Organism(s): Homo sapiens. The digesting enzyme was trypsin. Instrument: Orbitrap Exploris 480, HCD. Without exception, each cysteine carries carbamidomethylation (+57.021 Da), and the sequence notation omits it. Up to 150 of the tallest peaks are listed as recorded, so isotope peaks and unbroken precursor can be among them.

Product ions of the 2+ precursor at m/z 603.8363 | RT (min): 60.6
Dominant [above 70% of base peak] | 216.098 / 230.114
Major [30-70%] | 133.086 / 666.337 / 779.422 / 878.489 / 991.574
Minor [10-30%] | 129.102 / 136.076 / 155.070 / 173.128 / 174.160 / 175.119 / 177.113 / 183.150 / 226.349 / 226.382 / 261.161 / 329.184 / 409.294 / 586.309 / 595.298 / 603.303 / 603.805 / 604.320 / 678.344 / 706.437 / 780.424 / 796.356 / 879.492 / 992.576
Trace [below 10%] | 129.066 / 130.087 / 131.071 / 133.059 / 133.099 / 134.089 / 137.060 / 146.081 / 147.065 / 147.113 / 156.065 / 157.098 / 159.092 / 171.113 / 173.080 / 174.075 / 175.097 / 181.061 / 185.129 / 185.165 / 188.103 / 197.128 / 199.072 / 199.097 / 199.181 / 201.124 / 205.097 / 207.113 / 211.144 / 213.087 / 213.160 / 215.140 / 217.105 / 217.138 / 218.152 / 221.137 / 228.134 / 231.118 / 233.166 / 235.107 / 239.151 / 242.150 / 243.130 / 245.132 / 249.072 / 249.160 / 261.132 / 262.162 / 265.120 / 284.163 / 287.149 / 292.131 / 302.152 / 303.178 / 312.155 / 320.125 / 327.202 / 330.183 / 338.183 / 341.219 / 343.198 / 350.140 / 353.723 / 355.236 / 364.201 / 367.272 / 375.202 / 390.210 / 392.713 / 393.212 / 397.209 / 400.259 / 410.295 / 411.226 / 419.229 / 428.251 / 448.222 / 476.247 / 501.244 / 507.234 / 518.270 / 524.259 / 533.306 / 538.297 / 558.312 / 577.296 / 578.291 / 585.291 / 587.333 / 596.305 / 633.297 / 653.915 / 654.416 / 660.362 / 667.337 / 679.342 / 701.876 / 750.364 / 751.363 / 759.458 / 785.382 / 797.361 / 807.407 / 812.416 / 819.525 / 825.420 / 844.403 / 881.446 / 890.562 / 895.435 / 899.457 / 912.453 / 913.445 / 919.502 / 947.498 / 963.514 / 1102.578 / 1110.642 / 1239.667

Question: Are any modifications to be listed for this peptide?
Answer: No, none.

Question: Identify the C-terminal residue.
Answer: R = arginine.

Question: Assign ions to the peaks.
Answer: 136.076 immonium Y; 159.092 immonium W; 175.119 y1; 188.103 a2; 199.072 b2-NH3; 216.098 b2; 217.105 b2 iso1; 312.155 b3-NH3; 329.184 b3; 330.183 b3 iso1; 338.183 y2; 341.219 int QIV; 355.236 int VIAA; 390.210 y6++; 400.259 a4; 411.226 b4-NH3; 428.251 b4; 507.234 y3-NH3; 524.259 y3; 595.298 y4; 596.305 y4 iso1; 666.337 y5; 667.337 y5 iso1; 779.422 y6; 780.424 y6 iso1; 878.489 y7; 879.492 y7 iso1; 991.574 y8; 992.576 y8 iso1

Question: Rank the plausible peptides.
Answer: SQIVIAAWYR
Confidence in the match: very high, 99%

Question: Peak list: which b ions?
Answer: b2, b3 and b4.